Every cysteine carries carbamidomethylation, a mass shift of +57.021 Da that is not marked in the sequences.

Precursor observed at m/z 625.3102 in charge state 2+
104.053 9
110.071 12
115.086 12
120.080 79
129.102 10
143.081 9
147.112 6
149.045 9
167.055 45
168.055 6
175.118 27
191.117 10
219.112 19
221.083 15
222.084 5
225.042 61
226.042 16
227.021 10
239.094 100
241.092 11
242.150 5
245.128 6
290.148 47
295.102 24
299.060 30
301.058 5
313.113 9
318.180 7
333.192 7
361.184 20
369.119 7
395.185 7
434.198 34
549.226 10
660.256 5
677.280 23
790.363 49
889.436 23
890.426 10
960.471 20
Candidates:
* AAFAVLQDGSDR | 0.99
Mods: none | Theoretical neutral mass: 1248.6099 Da | Mass error: -3.2 ppm | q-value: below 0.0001 | Residues the ladder does not order: G9-S10
Annotation: 115.086 (a2) | 120.080 (immonium F) | 143.081 (b2) | 175.118 (y1) | 191.117 (internal AF-CO) | 219.112 (internal AF) | 242.150 (internal LQ) | 290.148 (b3) | 318.180 (internal FAV) | 333.192 (a4) | 361.184 (b4) | 434.198 (y4) | 549.226 (y5) | 660.256 (y6-NH3) | 677.280 (y6) | 790.363 (y7) | 889.436 (y8) | 960.471 (b10)

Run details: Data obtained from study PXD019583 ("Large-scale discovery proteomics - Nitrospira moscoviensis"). The sample originates from Nitrospira moscoviensis. Sample conditions: run type: fraction series; strain: M-1; genome: NZ_CP011801.1; material: cells; medium: NOB mineral salts medium with nitrite; setting: membrane bioreactor, steady state; extract: soluble protein fraction, high pH reversed-phase fractionated; fraction: high pH fraction 8. Enzymatic digestion was performed using trypsin. MS/MS acquired on Q Exactive.